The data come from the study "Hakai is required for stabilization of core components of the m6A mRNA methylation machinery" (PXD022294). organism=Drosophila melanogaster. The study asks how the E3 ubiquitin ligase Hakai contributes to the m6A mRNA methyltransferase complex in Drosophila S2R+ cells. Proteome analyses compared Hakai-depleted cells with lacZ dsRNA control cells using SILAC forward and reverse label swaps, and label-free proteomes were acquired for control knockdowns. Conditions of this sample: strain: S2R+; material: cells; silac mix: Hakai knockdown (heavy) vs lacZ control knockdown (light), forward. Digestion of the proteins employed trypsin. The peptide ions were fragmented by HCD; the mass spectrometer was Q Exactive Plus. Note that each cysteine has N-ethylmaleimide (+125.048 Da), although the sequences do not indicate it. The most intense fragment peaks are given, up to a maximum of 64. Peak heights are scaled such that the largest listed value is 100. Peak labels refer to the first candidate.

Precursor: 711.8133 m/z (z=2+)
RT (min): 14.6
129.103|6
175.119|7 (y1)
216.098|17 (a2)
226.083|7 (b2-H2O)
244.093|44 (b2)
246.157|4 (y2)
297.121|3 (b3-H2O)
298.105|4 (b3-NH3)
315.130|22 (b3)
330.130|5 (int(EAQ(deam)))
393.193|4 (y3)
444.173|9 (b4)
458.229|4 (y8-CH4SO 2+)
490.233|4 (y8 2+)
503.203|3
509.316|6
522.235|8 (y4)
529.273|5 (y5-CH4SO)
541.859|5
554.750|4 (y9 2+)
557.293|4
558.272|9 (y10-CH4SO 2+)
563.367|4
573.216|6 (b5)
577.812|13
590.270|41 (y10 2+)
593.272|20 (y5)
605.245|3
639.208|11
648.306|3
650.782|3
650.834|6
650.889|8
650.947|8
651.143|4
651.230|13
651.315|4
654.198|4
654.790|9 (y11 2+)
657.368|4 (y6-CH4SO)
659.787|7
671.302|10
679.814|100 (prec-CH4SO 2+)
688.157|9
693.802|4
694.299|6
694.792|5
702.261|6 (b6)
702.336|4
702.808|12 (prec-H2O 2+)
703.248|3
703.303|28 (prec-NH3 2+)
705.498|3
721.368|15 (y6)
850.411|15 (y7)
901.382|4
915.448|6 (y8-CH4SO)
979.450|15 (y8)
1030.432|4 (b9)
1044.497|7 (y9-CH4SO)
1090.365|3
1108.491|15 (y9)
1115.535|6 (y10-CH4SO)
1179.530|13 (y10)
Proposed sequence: NEAQ(deam)EEKAEM(ox)AR (confident, 99%)
Mass error: +1.9 ppm | Share of listed intensity explained: 74% | Protein: T-complex protein 1 subunit beta (CCT2, Q9W392) | Protein positions: 13-24 | Protein's organism: Drosophila melanogaster | Order taken from the database: none